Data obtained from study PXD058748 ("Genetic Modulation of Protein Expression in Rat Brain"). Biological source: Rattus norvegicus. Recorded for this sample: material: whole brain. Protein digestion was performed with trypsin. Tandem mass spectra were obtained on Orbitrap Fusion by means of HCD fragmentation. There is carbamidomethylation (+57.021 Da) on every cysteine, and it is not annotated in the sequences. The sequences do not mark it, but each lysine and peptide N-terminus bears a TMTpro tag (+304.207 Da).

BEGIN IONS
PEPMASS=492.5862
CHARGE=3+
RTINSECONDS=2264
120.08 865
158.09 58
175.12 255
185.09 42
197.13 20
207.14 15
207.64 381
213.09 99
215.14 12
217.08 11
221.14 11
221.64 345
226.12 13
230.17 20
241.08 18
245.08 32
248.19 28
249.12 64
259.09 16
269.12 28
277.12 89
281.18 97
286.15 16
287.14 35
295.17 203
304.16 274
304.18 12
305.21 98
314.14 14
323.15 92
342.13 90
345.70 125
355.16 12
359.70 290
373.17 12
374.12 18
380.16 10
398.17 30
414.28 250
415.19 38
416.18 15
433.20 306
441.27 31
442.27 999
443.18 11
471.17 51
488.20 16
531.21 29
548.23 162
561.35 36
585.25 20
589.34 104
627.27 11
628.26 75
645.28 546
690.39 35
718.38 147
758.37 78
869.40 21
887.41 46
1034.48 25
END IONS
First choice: HFEIPDEER (confidence 99%)
Chemical formula: C59[13C]7H99N15[15N]2O21
Matched intensity: 87%
Bonds covered: 8 of 8
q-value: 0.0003
Source protein: Inositol polyphosphate 5-phosphatase OCRL (Ocrl, D3ZGS3)
Location: 98-106
Species: Rattus norvegicus
Order not shown by the fragments: none
Assignments:
175.12 → y(1)
304.16 → y(2)
433.20 → y(3)
548.23 → y(4)
645.28 → y(5)
323.15 → y(5)(2+)
758.37 → y(6)
887.41 → y(7)
1034.48 → y(8)
442.27 → b(1)
221.64 → b(1)(2+)
589.34 → b(2)
295.17 → b(2)(2+)
718.38 → b(3)
359.70 → b(3)(2+)
158.09 → y(1)-NH3
286.15 → y(2)-H2O
287.14 → y(2)-NH3
415.19 → y(3)-H2O
416.18 → y(3)-NH3
531.21 → y(4)-NH3
627.27 → y(5)-H2O
628.26 → y(5)-NH3
869.40 → y(7)-H2O
414.28 → a(1)
561.35 → a(2)
690.39 → a(3)
185.09 → int PD-CO
213.09 → int PD
217.08 → int DE-CO
241.08 → int EE-H2O
245.08 → int DE
249.12 → int FE-CO
259.09 → int EE
277.12 → int FE
342.13 → int PDE
374.12 → int DEE
471.17 → int PDEE
120.08 → imm(F)
305.21 → whole tag